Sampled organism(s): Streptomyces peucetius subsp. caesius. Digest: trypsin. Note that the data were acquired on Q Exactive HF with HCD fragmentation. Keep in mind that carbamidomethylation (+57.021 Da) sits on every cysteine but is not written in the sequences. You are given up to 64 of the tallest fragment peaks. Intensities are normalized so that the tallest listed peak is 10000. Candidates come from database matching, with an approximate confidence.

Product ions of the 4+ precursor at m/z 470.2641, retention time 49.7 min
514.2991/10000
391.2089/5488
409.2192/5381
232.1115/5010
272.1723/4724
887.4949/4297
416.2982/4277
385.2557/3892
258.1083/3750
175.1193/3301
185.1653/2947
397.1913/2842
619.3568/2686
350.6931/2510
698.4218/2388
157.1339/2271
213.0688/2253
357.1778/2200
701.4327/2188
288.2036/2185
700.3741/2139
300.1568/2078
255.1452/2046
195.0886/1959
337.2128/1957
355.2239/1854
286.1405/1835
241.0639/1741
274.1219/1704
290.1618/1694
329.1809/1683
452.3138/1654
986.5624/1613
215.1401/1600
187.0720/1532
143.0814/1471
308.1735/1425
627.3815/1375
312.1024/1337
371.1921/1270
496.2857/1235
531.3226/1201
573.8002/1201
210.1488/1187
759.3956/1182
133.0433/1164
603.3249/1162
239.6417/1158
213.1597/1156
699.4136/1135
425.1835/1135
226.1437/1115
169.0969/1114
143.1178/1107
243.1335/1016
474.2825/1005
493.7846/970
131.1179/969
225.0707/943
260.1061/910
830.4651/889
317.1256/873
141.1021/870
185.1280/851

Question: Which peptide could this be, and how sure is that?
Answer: HGLTPILCVGEGLDIRK
Assignment confidence: secure

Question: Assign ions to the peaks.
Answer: 133.0433: imm. C(cam) | 195.0886: b2+ | 286.1405: int VGE | 290.1618: b3-H2O+ | 300.1568: int EGL | 308.1735: b3+ | 317.1256: int CVG | 357.1778: int GEGL | 391.2089: b4-H2O+ | 409.2192: b4+ | 416.2982: y3+ | 493.7846: y9++ | 514.2991: y4-NH3+ | 531.3226: y4+ | 573.8002: y10++ | 619.3568: b6+ | 627.3815: y5-NH3+ | 701.4327: y6+ | 830.4651: y7+ | 887.4949: y8+ | 986.5624: y9+

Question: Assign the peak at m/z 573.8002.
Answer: Assignment for m/z 573.8002: y10++, i.e. the last 10 residues (CVGEGLDIRK), charge 2+.

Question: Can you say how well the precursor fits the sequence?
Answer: The calculated value is m/z 470.2621, and the resulting error is +4.2 ppm.

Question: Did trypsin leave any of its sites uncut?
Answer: 1, on the C-terminal side of R16.

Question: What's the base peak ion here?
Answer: m/z: 514.2991 | Ion: y4-NH3+ | Description: the last 4 residues (DIRK), charge 1+ after loss of ammonia